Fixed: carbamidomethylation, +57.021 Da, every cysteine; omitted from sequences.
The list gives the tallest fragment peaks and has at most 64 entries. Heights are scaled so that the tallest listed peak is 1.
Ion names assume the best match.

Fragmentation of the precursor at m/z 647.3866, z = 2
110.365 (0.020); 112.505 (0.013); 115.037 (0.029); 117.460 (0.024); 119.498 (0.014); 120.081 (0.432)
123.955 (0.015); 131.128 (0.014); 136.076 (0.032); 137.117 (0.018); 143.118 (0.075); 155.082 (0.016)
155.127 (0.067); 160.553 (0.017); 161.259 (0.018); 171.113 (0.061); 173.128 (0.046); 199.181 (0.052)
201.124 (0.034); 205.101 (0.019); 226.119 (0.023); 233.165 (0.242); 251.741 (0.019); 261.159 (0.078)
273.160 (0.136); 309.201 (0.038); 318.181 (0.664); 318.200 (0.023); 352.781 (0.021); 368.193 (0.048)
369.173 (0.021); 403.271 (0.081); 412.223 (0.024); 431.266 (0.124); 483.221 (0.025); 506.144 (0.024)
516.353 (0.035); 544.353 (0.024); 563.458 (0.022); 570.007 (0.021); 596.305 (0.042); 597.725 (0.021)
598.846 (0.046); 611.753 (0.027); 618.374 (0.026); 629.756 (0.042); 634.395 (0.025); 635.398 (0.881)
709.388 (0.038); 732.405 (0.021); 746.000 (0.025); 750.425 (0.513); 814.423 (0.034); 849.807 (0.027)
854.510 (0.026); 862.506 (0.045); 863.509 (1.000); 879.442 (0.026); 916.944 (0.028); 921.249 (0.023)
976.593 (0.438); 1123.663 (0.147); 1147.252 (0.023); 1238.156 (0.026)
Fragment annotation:
m/z 155.127: y1 +K(+8.01)
m/z 635.398: y6
m/z 318.200: y6^2+
m/z 750.425: y7 +D
m/z 863.509: y8 +I
m/z 976.593: y9 +I
m/z 1123.663: y10 +F
m/z 171.113: b2 +GL
m/z 318.181: b3 +F
m/z 431.266: b4 +I
m/z 544.353: b5 +I
m/z 137.117: y1-18
m/z 618.374: y6-17
m/z 143.118: a2
m/z 403.271: a4
m/z 516.353: a5
m/z 233.165: internal-LF-28
m/z 261.159: internal-LF
m/z 368.193: internal-PNGV
m/z 120.081: immonium F
Candidates: {"GLFIIDPNGVIK(+8.01)": "almost certain, 99%"}
Modified residues: a heavy SILAC label on K12
Calculated mass: 1292.7584 Da
Cleavages seen: 6 of 11
Source protein: Thioredoxin-dependent peroxide reductase, mitochondrial (PRDX3, P30048)
Residues: 185-196
Organism: Homo sapiens
Order not fixed by the main ion series: G1-L2, P7-I11

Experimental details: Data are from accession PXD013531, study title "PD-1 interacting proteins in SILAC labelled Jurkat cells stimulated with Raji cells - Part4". Taxon: Homo sapiens. The sample: strain: Jurkat T cells with heavy-labelled Raji B cells; material: PD-1-OST affinity-purified complexes from cell lysate; extract: Strep-Tactin affinity purification. Enzyme: trypsin. Mass spectrometer used: Orbitrap Fusion Lumos. Note that fragments of known charge are reported as if singly charged.